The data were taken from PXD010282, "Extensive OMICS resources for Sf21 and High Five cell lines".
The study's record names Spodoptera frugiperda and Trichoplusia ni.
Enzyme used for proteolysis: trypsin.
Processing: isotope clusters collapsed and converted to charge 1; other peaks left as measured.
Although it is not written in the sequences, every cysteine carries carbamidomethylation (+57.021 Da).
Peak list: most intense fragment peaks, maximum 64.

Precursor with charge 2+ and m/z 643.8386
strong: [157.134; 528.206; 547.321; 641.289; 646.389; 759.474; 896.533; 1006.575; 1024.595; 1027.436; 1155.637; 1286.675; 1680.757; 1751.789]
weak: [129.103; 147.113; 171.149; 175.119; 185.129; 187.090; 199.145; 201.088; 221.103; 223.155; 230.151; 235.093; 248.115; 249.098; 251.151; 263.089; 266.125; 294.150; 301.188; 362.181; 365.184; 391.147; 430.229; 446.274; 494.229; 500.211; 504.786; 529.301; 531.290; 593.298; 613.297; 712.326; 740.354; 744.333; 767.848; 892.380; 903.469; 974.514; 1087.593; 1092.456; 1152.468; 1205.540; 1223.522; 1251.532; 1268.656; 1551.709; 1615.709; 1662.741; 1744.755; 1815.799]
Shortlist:
* MMQHLVTSALR: 99%
Modified residues: none
Molecular formula: C54H95N17O15S2
Mass error: -0.7 ppm
Explained intensity: 68%
Source protein: ER membrane protein complex subunit 8/9 homolog (LOC113498052, A0A7E5VZJ6)
Organism: Trichoplusia ni
Measured neutral mass: 1285.663 Da
Peak identities:
* 157.134 = AL-CO internal
* 175.119 = y1
* 185.129 = AL internal
* 223.155 = HL-CO internal
* 235.093 = a2
* 251.151 = HL internal
* 263.089 = b2
* 266.125 = QH internal
* 391.147 = b3
* 446.274 = y4
* 500.211 = a4
* 528.206 = b4
* 547.321 = y5
* 613.297 = a5
* 641.289 = b5
* 646.389 = y6
* 740.354 = b6
* 759.474 = y7
* 896.533 = y8
* 1006.575 = y9-H2O
* 1024.595 = y9
* 1155.637 = y10
* 1286.675 = p